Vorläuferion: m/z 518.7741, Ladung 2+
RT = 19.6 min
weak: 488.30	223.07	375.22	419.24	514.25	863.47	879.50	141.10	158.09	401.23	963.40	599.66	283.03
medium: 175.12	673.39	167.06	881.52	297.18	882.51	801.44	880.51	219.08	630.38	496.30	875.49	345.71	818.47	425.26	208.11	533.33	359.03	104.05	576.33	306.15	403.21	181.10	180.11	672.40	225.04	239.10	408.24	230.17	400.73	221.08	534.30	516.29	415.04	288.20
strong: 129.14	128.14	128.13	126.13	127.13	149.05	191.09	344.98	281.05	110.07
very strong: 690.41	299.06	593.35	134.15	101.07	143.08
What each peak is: 175.12 y1 +R, 288.20 y2 +L, 425.26 y3 +H, 496.30 y4 +A, 593.35 y5 +P, 297.18 y5^2, 690.41 y6 +P, 345.71 y6^2, 818.47 y7 +Q, 219.08 b2 +SM, 158.09 y1-17, 408.24 y3-17, 576.33 y5-17, 673.39 y6-17, 801.44 y7-17, 401.23 y7-17^2, 191.09 a2, 403.21 internal PPAH, 419.24 internal PAHL, 516.29 internal PPAHL, 101.07 immonium Q, 104.05 immonium M, 110.07 immonium H
Top candidate: SMQPPAHLR
Confidence: near certain, 99%
Modified residues: none
Molecular formula: C44H73N15O12S
Theoretical neutral mass: 1035.5284 Da
Bond coverage: 7 of 8
Protein's organism: Mus musculus
Precursor neutral mass: 1035.534 Da
Residues the ladder does not order: S1-M2

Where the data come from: Sample origin: Mus musculus. Chronic restraint stress was used to model depression in mice, and proteins of the medial prefrontal cortex were compared between stressed and control mice by TMT-labelled quantitative proteomics. Differential proteins were analysed for functional enrichment, pointing to synaptic function, autophagy and Wnt2b/beta-catenin signalling. The sample: material: medial prefrontal cortex. The protease here was trypsin. The spectra were recorded on Orbitrap Fusion Lumos.